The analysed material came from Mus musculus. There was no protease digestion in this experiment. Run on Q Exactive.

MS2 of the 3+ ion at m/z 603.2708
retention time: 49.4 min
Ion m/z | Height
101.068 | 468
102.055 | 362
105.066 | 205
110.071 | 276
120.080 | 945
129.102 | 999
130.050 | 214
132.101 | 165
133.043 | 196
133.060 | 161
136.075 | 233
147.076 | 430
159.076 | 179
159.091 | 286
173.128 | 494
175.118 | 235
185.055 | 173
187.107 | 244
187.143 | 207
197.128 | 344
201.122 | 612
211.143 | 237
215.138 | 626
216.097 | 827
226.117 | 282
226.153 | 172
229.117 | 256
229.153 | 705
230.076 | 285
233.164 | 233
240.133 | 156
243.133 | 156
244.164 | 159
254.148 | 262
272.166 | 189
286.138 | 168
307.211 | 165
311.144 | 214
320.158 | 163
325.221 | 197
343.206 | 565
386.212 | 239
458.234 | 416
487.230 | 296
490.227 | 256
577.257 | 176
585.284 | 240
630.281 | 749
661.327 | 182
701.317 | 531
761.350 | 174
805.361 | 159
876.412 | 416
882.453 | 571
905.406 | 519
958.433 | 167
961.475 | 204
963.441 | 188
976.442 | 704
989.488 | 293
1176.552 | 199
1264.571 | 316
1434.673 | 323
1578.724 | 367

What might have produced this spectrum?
{"DNGSGLC(+57.02)KAGFAGDDAPR": "99%"}

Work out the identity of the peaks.
120.080 = immonium F; 133.043 = immonium C(cam); 175.118 = y1; 230.076 = b2; 343.206 = y3; 458.234 = y4; 630.281 = y6; 701.317 = y7; 761.350 = y15 2+; 905.406 = y9; 958.433 = y10-H2O; 976.442 = y10; 1264.571 = y12; 1434.673 = y14; 1578.724 = y16